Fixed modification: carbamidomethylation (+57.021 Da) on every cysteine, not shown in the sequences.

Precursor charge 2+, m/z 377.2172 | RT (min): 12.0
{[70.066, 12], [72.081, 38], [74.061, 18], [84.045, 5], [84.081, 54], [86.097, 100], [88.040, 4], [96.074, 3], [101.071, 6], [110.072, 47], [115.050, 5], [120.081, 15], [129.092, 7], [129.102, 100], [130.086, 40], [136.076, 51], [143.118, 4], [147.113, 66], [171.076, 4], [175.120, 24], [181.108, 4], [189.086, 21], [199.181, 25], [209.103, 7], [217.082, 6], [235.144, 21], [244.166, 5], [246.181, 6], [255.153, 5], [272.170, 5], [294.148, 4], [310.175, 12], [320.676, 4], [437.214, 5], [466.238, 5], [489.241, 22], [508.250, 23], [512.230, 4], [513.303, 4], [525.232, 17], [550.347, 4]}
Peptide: HADLAVK (90%)
Molecular formula: C33H56N10O10
Calculated mass: 752.4181 Da
Share of listed intensity explained: 61%
Neutral mass: 752.420 Da
Fragment ions:
immonium V: 72.081
immonium K-NH3: 84.081
immonium L/I: 86.097
immonium D: 88.040
immonium H: 110.072
y1-H2O: 129.102
y1-NH3: 130.086
y1: 147.113
a2: 181.108
b2: 209.103
y2: 246.181
b4: 437.214
b5: 508.250

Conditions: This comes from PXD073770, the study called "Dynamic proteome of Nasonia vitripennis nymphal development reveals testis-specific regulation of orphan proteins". The biological source of the sample is Nasonia vitripennis. Digest: trypsin. Data were collected on Q Exactive HF.